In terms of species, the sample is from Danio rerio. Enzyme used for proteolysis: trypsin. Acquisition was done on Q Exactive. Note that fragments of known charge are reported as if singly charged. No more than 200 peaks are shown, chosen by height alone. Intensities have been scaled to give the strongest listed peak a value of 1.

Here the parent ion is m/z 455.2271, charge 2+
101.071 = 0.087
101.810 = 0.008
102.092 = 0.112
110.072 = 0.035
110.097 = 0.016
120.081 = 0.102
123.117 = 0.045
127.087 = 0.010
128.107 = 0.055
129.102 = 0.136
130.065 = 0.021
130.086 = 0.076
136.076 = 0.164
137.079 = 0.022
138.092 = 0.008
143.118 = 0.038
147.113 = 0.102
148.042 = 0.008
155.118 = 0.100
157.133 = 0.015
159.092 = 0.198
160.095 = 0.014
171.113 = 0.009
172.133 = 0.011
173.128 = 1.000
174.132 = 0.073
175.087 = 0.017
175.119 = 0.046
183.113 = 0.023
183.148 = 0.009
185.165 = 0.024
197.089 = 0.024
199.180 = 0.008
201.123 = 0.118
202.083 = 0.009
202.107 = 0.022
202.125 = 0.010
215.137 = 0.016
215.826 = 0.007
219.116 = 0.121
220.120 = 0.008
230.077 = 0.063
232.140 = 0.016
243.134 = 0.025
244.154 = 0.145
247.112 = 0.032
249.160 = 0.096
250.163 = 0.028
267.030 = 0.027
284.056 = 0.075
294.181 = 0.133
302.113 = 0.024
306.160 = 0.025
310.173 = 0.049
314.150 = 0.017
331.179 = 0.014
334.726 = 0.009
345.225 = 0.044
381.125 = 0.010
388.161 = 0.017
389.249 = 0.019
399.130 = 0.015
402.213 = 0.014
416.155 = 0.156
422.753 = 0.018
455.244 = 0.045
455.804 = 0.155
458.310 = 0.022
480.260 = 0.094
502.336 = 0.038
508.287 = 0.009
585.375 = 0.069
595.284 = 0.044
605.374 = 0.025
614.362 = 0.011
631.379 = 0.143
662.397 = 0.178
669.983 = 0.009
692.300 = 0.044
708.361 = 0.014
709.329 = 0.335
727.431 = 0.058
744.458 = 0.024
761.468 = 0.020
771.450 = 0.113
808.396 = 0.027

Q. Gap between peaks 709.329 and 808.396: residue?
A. With a residue mass of 99.068, valine (V) matches the gap of 99.067.

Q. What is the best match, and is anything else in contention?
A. TVNDWFK
Reliability: very high

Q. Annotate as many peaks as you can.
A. 173.128 a2; 709.329 y5; 159.092 immonium W; 416.155 internal-NDW; 129.102 y1-H2O; 294.181 y2; 201.123 b2; 147.113 y1; 120.081 immonium F; 480.260 y3; 130.086 y1-NH3; 174.132 a2 13C; 230.077 internal-ND; 595.284 y4; 692.300 y5-NH3; 808.396 y6; 302.113 internal-DW; 183.113 b2-H2O; 160.095 immonium W 13C; 202.125 b2 13C; 202.083 internal-ND-CO

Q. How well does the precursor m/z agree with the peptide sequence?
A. The error is +0.5 ppm relative to the theoretical m/z of 455.2269.

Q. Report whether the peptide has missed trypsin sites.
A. There are none.

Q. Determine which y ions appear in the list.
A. y1, y2, y3, y4, y5 and y6.

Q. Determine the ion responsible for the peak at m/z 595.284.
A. The peak at m/z 595.284 comes from y4, that is, the last 4 residues (DWFK), charge 1+.